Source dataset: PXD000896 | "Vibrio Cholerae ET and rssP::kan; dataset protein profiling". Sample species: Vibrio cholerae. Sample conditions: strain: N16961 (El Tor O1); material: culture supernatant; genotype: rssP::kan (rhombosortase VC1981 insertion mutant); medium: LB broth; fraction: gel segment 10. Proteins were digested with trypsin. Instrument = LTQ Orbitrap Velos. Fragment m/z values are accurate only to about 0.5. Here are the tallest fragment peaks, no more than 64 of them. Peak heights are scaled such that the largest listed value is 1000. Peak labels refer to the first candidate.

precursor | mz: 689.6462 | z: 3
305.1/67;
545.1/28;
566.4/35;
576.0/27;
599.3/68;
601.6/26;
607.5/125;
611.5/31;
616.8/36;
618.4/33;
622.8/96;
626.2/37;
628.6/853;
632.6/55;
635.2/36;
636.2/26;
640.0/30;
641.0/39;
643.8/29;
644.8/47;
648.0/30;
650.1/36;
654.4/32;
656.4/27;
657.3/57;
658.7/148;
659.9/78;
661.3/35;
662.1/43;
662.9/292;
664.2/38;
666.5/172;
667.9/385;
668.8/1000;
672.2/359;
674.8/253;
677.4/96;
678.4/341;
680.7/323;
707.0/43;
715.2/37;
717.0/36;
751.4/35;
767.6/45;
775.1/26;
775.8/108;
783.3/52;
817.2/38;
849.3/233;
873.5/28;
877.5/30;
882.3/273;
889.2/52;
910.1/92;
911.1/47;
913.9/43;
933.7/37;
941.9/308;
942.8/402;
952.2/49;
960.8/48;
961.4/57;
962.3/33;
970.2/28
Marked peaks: y3 at 305.1; y17+++ at 628.6; b12++ at 658.7; y7 at 751.4; y14++ at 775.8; y15++ at 849.3; b16++ at 882.3; y17++ at 941.9
Candidate peptides:
1) AIGEM(+15.99)HSEMASRPSFDSAK: toss-up
2) AIGEMHSEM(+15.99)ASRPSFDSAK: toss-up
Taxon: Vibrio cholerae